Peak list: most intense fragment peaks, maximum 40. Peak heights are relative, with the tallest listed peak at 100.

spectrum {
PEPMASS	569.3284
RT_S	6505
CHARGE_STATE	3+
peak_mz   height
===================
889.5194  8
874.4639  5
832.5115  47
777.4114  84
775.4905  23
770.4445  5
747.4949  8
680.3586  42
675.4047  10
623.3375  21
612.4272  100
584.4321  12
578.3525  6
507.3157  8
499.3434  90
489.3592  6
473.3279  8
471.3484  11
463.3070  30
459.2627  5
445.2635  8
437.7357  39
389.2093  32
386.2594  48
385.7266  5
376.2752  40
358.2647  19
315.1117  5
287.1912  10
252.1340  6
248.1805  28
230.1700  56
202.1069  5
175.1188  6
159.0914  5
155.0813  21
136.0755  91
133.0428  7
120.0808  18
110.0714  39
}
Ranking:
- (tmt)-GVLLYGPPGC(cam)SK(tmt) (prob. 0.99)
Mods: a TMT 6/10/11-plex tag on the N-terminus, carbamidomethylation on C10 and a TMT 6/10/11-plex tag on K12 | Formula: C72[13C]8H130N16[15N]2O20S | Calculated monoisotopic mass: 1704.9639 Da | Intensity explained: 83% | Backbone bonds with an ion: 11 of 11 | Protein match: ATPase family gene 2 protein homolog A (Afg2a, Q3UMC0)
Matched peaks: 133.0428: immonium C(cam) | 136.0755: immonium Y | 155.0813: int GP | 230.1700: tag ion | 252.1340: int GPP | 287.1912: b1 | 315.1117: int PGC(cam) | 358.2647: a2 | 376.2752: y1 | 386.2594: b2 | 389.2093: y5^2 | 437.7357: y6^2 | 463.3070: y2 | 471.3484: a3 | 499.3434: b3 | 584.4321: a4 | 612.4272: b4 | 623.3375: y3 | 680.3586: y4 | 747.4949: a5 | 775.4905: b5 | 777.4114: y5 | 832.5115: b6 | 874.4639: y6

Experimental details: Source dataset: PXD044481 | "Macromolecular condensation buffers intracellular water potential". Source organism: Mus musculus. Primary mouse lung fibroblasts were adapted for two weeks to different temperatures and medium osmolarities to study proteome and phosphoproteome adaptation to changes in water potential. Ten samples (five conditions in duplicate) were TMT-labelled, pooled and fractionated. For digestion, trypsin was used. Measured on Q Exactive (HCD).